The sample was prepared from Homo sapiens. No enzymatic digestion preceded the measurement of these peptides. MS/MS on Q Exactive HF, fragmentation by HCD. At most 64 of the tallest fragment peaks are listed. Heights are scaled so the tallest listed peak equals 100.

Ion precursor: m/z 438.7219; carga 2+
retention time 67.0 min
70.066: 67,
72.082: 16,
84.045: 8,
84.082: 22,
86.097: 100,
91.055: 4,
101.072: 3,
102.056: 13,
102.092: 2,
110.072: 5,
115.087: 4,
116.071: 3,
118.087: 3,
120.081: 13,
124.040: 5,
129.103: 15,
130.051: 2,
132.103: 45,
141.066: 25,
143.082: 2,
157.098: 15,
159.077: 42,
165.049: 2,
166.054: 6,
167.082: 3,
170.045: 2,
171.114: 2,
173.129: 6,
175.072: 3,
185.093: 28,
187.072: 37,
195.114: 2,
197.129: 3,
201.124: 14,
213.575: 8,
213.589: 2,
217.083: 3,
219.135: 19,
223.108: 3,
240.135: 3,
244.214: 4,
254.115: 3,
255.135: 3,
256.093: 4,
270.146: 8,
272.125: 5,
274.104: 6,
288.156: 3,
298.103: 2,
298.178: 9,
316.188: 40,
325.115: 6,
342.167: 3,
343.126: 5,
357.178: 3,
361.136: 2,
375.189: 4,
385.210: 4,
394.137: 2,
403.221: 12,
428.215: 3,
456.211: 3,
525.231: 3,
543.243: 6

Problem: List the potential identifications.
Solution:
1. GESSLSPSL | almost certain, 99%

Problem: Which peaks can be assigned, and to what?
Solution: 132.10 y1 | 219.14 y2 | 316.19 y3 | 403.22 y4 | 187.07 b2 | 274.10 b3 | 361.14 b4 | 201.12 y2-H2O | 298.18 y3-H2O | 385.21 y4-H2O | 256.09 b3-H2O | 343.13 b4-H2O | 456.21 b5-H2O | 543.24 b6-H2O | 159.08 a2 | 157.10 internal SP-CO | 167.08 internal SP-H2O | 175.07 internal SS | 185.09 internal SP | 217.08 internal ES | 254.12 internal SPS-H2O | 270.15 internal SSL-H2O | 272.13 internal SPS | 288.16 internal SSL | 375.19 internal SSLS | 70.07 Imm-P | 84.05 Imm-E-H2O | 86.10 Imm-L/I | 102.06 Imm-E